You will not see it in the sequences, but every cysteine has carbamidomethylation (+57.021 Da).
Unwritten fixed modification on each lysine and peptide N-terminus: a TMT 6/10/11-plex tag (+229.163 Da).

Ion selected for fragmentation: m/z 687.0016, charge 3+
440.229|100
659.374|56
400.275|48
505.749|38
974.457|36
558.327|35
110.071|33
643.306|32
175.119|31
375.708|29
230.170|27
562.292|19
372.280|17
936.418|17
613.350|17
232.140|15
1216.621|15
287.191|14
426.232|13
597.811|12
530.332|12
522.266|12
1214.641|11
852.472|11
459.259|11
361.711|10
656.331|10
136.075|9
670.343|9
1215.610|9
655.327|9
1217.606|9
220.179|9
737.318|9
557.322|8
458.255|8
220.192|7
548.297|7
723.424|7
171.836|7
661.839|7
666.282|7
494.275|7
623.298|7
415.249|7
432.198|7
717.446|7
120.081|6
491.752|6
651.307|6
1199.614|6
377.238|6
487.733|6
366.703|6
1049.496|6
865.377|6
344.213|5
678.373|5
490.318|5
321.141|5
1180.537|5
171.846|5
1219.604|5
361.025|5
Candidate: NAPTHEMLAQASEW[Dioxidation]GR (prob. 85%)
Modified residues: dioxidation on W14
Calculated monoisotopic mass: 2057.9792 Da
Precursor mass error: +1.8 ppm
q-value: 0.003
Precursor neutral mass: 2057.983 Da
Residues the ladder does not order: P3-T4, S12-W14
Peaks accounted for:
110.071  imm(H)
175.119  y1
230.170  whole tag
232.140  y2
344.213  b1
366.703  b5-H2O 2+
375.708  b5 2+
415.249  b2
432.198  y3-H2O
440.229  b6 2+
505.749  b7 2+
562.292  b8 2+
597.811  b9 2+
613.350  b4
661.839  b10 2+
666.282  y5
737.318  y6
865.377  y7
936.418  y8
1049.496  y9
1180.537  y10

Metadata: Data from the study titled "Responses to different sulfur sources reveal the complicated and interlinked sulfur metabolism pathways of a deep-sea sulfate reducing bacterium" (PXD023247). The biological material was derived from Oceanidesulfovibrio marinus. Experimental condition: run type: fraction series; strain: CS1; material: cells. The digesting enzyme was trypsin. Setup: Q Exactive Plus, HCD.